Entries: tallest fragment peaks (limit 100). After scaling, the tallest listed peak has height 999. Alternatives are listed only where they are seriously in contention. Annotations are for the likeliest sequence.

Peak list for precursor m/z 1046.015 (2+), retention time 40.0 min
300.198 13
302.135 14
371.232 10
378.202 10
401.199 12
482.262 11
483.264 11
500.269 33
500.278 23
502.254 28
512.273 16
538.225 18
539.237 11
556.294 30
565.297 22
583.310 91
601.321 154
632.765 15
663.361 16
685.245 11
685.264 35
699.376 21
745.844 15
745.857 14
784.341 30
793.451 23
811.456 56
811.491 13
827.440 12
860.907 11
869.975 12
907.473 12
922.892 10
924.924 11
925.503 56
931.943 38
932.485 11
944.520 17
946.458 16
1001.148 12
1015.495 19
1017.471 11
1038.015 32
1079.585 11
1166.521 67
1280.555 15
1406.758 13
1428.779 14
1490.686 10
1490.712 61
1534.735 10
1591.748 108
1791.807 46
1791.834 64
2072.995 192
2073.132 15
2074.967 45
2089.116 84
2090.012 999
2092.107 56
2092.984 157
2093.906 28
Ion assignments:
m/z 378.20: y4+
m/z 538.23: y5+ +C(cam)
m/z 685.26: y6+ +M(ox)
m/z 784.34: y7+ +V
m/z 1166.52: y11+
m/z 1280.56: y12+ +N
m/z 1490.69: y14+ +PI
m/z 745.86: y14++
m/z 1591.75: y15+ +T
m/z 860.91: y16++ +E
m/z 1791.83: y17+ +A
m/z 371.23: b4+
m/z 500.27: b5+ +E
m/z 601.32: b6+ +T
m/z 811.46: b8+ +PI
m/z 925.50: b9+ +N
m/z 1079.59: b11+ +PG
m/z 1406.76: b14+ +EVV
m/z 482.26: b5-H2O+
m/z 583.31: b6-H2O+
m/z 793.45: b8-H2O+
m/z 907.47: b9-H2O+
m/z 302.14: internal AET
Peptide call: TVVAETPINPGEVVM(ox)C(cam)GSSK (99%)
Matched intensity: 29%
Cleavages seen: 11 of 19
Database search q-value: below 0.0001
From protein: Fibrobacter succinogenes major paralogous domain-containing protein (D1632_15985, A0A3M7L8I5)
Residues: 355-374
Protein's organism: Chryseobacterium nematophagum
Neutral mass: 2090.015 Da

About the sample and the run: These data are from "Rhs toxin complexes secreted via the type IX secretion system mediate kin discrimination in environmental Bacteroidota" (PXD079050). Sample source (organism): Chryseobacterium nematophagum. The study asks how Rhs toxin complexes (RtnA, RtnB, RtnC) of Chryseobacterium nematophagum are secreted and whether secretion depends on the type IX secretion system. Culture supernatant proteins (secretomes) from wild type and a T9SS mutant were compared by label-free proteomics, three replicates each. Recorded for this sample: material: culture supernatant (secreted proteins); genotype: wild type; time: overnight culture; extract: TCA precipitation. Proteins were proteolysed with trypsin. Spectra were acquired on timsTOF HT.